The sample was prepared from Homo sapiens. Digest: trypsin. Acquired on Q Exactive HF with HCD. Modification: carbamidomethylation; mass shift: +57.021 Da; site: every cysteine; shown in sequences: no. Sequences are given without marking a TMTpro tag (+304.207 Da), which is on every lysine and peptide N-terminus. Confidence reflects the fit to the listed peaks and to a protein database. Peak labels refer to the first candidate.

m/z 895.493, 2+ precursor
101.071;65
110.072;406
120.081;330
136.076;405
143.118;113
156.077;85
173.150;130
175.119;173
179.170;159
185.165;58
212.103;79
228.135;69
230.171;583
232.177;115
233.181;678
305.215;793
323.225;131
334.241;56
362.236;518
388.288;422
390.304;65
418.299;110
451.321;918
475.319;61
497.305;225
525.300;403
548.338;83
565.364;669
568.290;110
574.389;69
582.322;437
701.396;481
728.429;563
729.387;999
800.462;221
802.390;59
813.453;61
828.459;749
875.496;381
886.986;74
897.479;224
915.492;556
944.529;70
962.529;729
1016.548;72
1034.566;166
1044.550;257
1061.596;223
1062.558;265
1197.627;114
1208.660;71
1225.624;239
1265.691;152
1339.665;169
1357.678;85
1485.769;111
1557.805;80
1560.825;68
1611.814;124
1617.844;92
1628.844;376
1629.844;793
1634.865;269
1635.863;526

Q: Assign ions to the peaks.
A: 451.321 y1 +K | 565.364 y2 +N | 728.429 y3 +Y | 875.496 y4 +F | 962.529 y5 +S | 1061.596 y6 +V | 1208.660 y7 +F | 1265.691 y8 +G | 362.236 b1 +G | 525.300 b2 +Y | 582.322 b3 +G | 729.387 b4 +F | 828.459 b5 +V | 915.492 b6 +S | 1062.558 b7 +F | 1225.624 b8 +Y | 1339.665 b9 +N | 548.338 y2-NH3 | 897.479 b6-H2O | 1044.550 b7-H2O | 334.241 a1 | 497.305 a2 | 701.396 a4 | 800.462 a5 | 1034.566 a7 | 1197.627 a8 | 886.986 parent-NH3++ | 120.081 imm. F | 136.076 imm. Y | 305.215 intact tag

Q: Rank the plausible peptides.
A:
* GYGFVSFYNK, probability 99%

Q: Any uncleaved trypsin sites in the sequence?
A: None were missed.

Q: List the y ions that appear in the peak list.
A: y1, y2, y3, y4, y5, y6, y7 and y8.

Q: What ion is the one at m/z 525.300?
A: The ion b2 accounts for m/z 525.300: the first 2 residues (GY), charge 1+.

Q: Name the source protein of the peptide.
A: Nucleolysin TIAR (TIAL1, Q01085), residues 139 to 148.